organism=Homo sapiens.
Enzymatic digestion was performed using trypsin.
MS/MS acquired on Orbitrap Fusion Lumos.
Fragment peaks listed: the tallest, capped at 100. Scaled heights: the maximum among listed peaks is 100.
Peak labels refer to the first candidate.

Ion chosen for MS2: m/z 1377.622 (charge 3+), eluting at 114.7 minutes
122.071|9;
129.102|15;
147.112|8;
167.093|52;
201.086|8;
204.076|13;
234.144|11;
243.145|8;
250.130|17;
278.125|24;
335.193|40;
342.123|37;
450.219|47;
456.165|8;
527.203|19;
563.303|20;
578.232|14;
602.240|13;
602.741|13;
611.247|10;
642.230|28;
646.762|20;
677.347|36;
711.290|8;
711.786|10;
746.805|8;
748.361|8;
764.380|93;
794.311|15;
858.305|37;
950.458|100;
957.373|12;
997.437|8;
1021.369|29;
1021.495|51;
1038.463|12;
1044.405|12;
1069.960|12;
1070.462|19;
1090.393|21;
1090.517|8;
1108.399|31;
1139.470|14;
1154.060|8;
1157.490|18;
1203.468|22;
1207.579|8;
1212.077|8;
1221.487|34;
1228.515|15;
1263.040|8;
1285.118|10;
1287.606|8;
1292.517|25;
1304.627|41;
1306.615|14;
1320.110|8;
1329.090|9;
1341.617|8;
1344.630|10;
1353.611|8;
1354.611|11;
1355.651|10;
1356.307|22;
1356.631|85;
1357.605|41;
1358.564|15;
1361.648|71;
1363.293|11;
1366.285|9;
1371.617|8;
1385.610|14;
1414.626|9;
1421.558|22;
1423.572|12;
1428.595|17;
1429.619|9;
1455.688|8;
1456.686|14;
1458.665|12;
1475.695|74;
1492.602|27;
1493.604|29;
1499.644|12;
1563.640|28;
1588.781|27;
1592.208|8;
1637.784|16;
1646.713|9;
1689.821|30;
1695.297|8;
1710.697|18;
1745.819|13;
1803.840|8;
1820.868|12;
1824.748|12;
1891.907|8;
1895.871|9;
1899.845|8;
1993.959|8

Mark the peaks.
147.112,y1 +K
234.144,y2 +S
335.193,y3 +T
450.219,y4 +D
563.303,y5 +I
677.347,y6 +N
764.380,y7 +S
950.458,y8 +W
1021.495,y9 +A
1207.579,y10 +W
1304.627,y11 +P
1361.648,y12 +G
1475.695,y13 +N
1588.781,y14 +I
1689.821,y15 +T
1820.868,y16 +M
1891.907,y17 +A
1154.060,y21^2
1355.651,y25^2
1455.688,y27^2 +AE
342.123,b2 +H(+57.02)M(+15.99)
456.165,b3 +N
527.203,b4 +A
642.230,b5 +D
858.305,b7 +TD
1021.369,b8 +Y
1108.399,b9 +S
1221.487,b10 +I
611.247,b10^2
1292.517,b11 +A
646.762,b11^2
1421.558,b12 +E
711.290,b12^2
1492.602,b13 +A
746.805,b13^2
1563.640,b14 +A
1710.697,b15 +F
1824.748,b16 +N
1069.960,b19^2 +KGE
1385.610,b25^2
129.102,y1-H2O
1287.606,y11-NH3
1344.630,y12-NH3
1458.665,y13-NH3
1803.840,y16-NH3
278.125,b2-CH4SO
578.232,b5-CH4SO
794.311,b7-CH4SO
957.373,b8-CH4SO
1044.405,b9-CH4SO
1090.393,b9-H2O
1157.490,b10-CH4SO
1203.468,b10-H2O
602.240,b10-H2O^2
1428.595,b13-CH4SO
1499.644,b14-CH4SO
1646.713,b15-CH4SO
1263.040,b23-H2O^2
167.093,a1
1371.617,p-H2O^3
201.086,internal AE
243.145,internal NK
602.741,b10-H2O^2 isotope
711.786,b12^2 isotope
1070.462,b19^2 isotope
1493.604,b13 isotope

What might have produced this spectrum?
H(+57.02)M(+15.99)NADTDYSIAEAAFNKGETAMTINGPWAWSNIDTSK
Confidence: very likely

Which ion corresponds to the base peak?
m/z 950.458 is y8: the last 8 residues (WSNIDTSK), charge 1+.

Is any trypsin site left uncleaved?
After K17; 1 in total.